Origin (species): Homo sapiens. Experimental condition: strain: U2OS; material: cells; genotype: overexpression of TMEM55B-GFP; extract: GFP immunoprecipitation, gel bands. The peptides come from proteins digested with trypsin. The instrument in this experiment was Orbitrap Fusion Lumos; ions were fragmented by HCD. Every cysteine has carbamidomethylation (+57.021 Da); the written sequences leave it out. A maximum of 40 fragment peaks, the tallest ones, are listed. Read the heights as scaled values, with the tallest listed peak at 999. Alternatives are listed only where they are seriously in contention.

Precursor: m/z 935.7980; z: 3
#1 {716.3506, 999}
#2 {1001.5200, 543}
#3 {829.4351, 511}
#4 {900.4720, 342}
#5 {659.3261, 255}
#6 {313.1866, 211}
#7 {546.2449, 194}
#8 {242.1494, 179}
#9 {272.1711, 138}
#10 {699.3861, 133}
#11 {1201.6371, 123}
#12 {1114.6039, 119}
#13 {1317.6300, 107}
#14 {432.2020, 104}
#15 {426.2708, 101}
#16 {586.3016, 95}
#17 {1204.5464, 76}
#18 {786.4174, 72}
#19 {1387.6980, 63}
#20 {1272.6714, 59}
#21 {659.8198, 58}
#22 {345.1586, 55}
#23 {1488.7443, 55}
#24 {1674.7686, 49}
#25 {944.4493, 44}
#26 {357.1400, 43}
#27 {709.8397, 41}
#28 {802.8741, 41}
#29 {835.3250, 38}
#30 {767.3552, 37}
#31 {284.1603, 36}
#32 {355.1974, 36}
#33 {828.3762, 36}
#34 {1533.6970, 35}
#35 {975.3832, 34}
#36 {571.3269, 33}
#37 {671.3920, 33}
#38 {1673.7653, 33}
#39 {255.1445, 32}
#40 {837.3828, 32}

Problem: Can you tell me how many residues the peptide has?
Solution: 26 amino acid residues.

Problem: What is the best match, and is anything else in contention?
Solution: LQALCLSGCSNLTDASLTALGLNCPR, secure, 99%

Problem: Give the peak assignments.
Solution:
| m/z | ion |
|---|---|
| 716.3506 | y6 |
| 1001.5200 | y9 |
| 829.4351 | y7 |
| 900.4720 | y8 |
| 659.3261 | y5 |
| 313.1866 | b3 |
| 546.2449 | y4 |
| 242.1494 | b2 |
| 272.1711 | y2 |
| 699.3861 | b6 |
| 1201.6371 | y11 |
| 1114.6039 | y10 |
| 1317.6300 | b12 |
| 432.2020 | y3 |
| 426.2708 | b4 |
| 586.3016 | b5 |
| 1204.5464 | b11 |
| 786.4174 | b7 |
| 1387.6980 | y13 |
| 1272.6714 | y12 |
| 345.1586 | int ALC |
| 1488.7443 | y14 |
| 1674.7686 | b16-H2O M+1 |
| 1533.6970 | b14 |
| 671.3920 | a6 |
| 1673.7653 | b16-H2O |
| 255.1445 | y2-NH3 |

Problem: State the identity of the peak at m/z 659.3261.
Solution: m/z 659.3261: y5, the last 5 residues (LNCPR), charge 1+.